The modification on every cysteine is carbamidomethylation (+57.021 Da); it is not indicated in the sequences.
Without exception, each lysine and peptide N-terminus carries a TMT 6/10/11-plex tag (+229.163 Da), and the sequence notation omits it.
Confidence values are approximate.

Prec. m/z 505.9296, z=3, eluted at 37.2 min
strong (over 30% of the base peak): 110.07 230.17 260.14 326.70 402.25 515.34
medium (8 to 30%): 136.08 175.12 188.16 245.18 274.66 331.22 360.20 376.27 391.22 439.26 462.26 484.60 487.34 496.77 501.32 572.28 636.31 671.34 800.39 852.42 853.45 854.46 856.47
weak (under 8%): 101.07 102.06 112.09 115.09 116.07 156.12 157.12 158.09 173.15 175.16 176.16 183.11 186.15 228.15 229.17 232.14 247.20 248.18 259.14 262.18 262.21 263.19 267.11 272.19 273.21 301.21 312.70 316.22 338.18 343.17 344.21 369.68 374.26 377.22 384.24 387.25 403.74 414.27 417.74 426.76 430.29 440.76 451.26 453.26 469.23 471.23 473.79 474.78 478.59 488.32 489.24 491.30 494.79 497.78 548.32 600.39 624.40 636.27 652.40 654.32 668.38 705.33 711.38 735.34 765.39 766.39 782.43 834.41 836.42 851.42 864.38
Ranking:
1) TAIHEVM(ox)EQGR | 0.99
Mods: oxidation on M7
Chemical formula: C60[13C]4H107N18[15N]O21S
Precursor mass error: -2.9 ppm
Intensity explained: 54%
Bond coverage: 10 of 10
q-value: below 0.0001
Order taken from the database: none
Annotated peaks: 101.07 = imm. Q, 102.06 = imm. E, 110.07 = imm. H, 112.09 = imm. R-NH3, 158.09 = y1-NH3, 175.12 = y1, 230.17 = cleaved tag, 232.14 = y2, 326.70 = b4^2, 331.22 = b1, 343.17 = y3-NH3, 360.20 = y3, 374.26 = a2, 384.24 = b2-H2O, 391.22 = b5^2, 402.25 = b2, 440.76 = b6^2, 471.23 = y4-H2O, 484.60 = p-CH4SO^3, 487.34 = a3, 489.24 = y4, 515.34 = b3, 572.28 = y5-CH4SO, 624.40 = a4, 636.27 = y5, 652.40 = b4, 671.34 = y6-CH4SO, 735.34 = y6, 800.39 = y7-CH4SO, 864.38 = y7

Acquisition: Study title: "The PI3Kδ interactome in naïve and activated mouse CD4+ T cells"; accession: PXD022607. organism=Mus musculus. Protein digestion was performed with trypsin. The measurements used Q Exactive Plus as the mass spectrometer and HCD for fragmentation.